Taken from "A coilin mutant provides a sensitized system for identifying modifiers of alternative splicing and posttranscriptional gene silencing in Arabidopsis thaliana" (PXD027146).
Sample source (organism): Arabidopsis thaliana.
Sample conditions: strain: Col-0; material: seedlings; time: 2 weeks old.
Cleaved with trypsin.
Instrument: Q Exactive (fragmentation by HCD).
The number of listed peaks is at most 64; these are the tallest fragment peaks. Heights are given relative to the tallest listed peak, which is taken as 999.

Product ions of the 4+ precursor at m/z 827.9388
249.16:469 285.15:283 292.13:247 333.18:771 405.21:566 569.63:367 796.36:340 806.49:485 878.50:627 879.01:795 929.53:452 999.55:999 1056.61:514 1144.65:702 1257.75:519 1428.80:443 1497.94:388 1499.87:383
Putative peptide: LYQVEYAMEAIGNAGSAIGILSKDGVVLIGEK
How sure: 90%
Mods: none
Chemical formula: C148H242N36O47S
Precursor mass error: -3.4 ppm
Bond coverage: 8 of 31
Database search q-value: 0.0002
From protein: Proteasome subunit alpha type-4-A (PAC1, O81148)
Position in protein: 18-49
Explained peaks:
249.16 469 a2
285.15 283 internal-IGN
292.13 247 internal-YQ
333.18 771 y3
405.21 566 b3
569.63 367 ?
796.36 340 ?
806.49 485 y16(2+)
878.50 627 y18(2+)
879.01 795 y18(2+) 13C
929.53 452 y9
999.55 999 y21(2+)
1056.61 514 ?
1144.65 702 y11
1257.75 519 y12
1428.80 443 ?
1497.94 388 ?
1499.87 383 ?